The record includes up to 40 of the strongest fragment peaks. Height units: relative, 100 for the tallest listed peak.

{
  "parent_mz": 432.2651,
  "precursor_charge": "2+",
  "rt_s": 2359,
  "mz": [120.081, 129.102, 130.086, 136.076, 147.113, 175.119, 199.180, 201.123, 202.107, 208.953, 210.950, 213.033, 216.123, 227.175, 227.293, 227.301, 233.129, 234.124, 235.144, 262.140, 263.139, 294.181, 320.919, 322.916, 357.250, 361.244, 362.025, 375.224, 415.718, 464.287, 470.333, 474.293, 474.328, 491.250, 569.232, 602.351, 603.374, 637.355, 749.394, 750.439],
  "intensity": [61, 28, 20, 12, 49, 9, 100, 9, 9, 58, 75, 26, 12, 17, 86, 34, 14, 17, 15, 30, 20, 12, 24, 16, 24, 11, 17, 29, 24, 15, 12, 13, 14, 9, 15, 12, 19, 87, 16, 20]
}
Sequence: LIYVLDK (99%)
Chemical formula: C42H70N8O11 | Mass error: -0.9 ppm | Bonds covered: 6 of 6 | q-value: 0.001 | Source protein: Complement component C9 (C9, P02748) | Location: 358-364 | Precursor neutral mass: 862.516 Da | Termini: one end was not made by the enzyme
Identified fragments: 129.102 -> y1-H2O, 130.086 -> y1-NH3, 136.076 -> imm Y, 147.113 -> y1, 199.180 -> a2, 227.175 -> b2, 262.140 -> y2, 375.224 -> y3, 474.293 -> y4, 491.250 -> internal YVLD, 637.355 -> y5, 750.439 -> y6

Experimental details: Sample source (organism): Homo sapiens. Proteolytic enzyme: trypsin. The measurements used Orbitrap Exploris 480 as the mass spectrometer and HCD for fragmentation.